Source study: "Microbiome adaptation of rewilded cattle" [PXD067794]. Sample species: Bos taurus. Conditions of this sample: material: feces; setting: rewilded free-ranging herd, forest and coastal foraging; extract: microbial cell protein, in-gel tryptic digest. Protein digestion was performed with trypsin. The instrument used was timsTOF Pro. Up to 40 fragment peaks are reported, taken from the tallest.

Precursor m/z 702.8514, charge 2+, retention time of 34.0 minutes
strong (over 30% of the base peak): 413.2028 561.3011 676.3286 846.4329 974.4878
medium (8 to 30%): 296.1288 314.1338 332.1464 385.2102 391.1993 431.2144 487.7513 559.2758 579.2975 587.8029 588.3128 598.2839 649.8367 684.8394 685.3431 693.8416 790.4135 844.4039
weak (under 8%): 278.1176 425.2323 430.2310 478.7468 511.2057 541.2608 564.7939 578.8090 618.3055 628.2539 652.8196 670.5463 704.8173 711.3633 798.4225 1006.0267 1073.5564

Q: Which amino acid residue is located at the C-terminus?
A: Arginine, R.

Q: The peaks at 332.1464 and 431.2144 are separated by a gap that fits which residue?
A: The observed gap, 99.0680, agrees with the residue mass of valine (V), 99.0684.

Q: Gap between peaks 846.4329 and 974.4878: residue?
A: For a gap of 128.0549, the match is glutamine (Q), with residue mass 128.0586.

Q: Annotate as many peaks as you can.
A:
| m/z | ion |
|---|---|
| 391.1993 | y3 +SER |
| 561.3011 | y5 +GL |
| 676.3286 | y6 +D |
| 846.4329 | y8 +GL |
| 974.4878 | y9 +Q |
| 487.7513 | y9 2+ |
| 1073.5564 | y10 +V |
| 587.8029 | y11 2+ +T |
| 332.1464 | b3 +ETT |
| 431.2144 | b4 +V |
| 559.2758 | b5 +Q |
| 844.4039 | b8 +GLD |
| 478.7468 | y9-H2O 2+ |
| 578.8090 | y11-H2O 2+ |
| 579.2975 | y11-NH3 2+ |
| 314.1338 | b3-H2O |
| 413.2028 | b4-H2O |
| 541.2608 | b5-H2O |
| 598.2839 | b6-H2O |
| 711.3633 | b7-H2O |
| 693.8416 | parent-H2O 2+ |
| 430.2310 | int TTVQ |

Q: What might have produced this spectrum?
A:
1) ETTVQGLDGLSER, probability 99%

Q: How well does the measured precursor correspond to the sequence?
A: Theoretical m/z 702.8519; mass error -0.7 ppm.

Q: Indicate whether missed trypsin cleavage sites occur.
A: Zero.

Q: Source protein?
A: Fructose-bisphosphate aldolase B (ALDOB, Q3T0S5), residues 122 to 134.

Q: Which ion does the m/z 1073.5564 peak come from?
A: The peak at m/z 1073.5564 is y10: the last 10 residues (VQGLDGLSER), charge 1+.